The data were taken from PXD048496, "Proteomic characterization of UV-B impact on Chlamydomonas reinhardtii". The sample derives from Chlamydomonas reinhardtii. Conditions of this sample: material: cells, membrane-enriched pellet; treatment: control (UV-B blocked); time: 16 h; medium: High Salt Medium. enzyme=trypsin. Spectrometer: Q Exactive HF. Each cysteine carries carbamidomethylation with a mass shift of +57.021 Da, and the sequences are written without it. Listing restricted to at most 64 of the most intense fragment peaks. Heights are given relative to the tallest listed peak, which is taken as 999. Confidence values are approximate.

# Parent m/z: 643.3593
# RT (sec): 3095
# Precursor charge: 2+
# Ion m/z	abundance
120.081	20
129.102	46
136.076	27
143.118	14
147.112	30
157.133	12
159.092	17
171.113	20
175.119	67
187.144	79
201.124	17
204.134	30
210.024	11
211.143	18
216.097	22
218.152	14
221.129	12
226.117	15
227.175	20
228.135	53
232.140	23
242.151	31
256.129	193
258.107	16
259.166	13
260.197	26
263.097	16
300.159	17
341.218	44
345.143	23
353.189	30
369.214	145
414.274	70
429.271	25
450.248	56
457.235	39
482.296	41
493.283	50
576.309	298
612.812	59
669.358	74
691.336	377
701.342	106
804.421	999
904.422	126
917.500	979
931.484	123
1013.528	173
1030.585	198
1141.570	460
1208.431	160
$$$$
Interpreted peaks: {"175.119": "y1", "576.309": "y5", "691.336": "y6", "804.421": "y7", "917.500": "y8", "1030.585": "y9", "256.129": "b2", "369.214": "b3", "482.296": "b4", "450.248": "y8-H2O++", "228.135": "a2", "341.218": "a3", "227.175": "int(LL)"}
Suggested sequence: [Formyl]-NLLLLDSEGKR
Certainty: 0.85
Alternative assignments: anything else (0.15)
Chemical formula: C55H96N16O19
Precursor error: +0.2 ppm
Explained intensity: 63%
Bonds covered: 6 of 10
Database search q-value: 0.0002
Protein match: Coatomer subunit zeta (CHLRE_08g371450v5, A0A2K3DH79)
Residues: 13-23
Organism: Chlamydomonas reinhardtii
Measured neutral mass: 1284.704 Da